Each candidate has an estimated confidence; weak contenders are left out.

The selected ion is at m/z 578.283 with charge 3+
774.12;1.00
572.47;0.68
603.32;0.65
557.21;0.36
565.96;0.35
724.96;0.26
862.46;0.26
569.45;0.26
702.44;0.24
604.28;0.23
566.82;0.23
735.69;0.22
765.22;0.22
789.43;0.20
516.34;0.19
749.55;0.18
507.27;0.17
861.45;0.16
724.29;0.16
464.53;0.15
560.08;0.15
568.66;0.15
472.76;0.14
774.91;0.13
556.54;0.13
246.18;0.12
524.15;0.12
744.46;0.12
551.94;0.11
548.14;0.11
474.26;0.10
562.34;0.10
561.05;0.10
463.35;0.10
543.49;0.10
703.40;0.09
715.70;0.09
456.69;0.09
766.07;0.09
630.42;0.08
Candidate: GEVDKDWNSVEIDVK
P(correct): 99%
Other candidates: none
Chemical formula: C75H117N19O28; Monoisotopic mass: 1731.8315 Da; Matched intensity: 56%; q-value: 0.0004; Protein's organism: Escherichia coli; Neutral mass: 1731.827 Da; Specificity: one end was not made by the enzyme; Order not shown by the fragments: G1-E2, D4-N8, I12-D13, V14-K15
Assigned peaks: 246.18 is y(2) | 472.76 is b(8)^2+ | 474.26 is y(4) | 516.34 is b(9)^2+ or y(13)^3+ | 557.21 is b(10)-18^2+ or b(10)-17^2+ | 565.96 is b(10)^2+ | 572.47 is precursor-18^3+ | 603.32 is y(5) | 604.28 is y(5) isotope | 630.42 is b(11)^2+ | 702.44 is y(6) | 703.40 is y(6) isotope | 724.29 is y(12)^2+ | 744.46 is b(13)^2+ | 774.12 is y(13)^2+ | 789.43 is y(7)

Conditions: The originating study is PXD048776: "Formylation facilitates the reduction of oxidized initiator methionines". Taxon: Escherichia coli. enzyme=trypsin. Which fragmentation method? CID. MS2 resolution: low (0.5 m/z tolerance).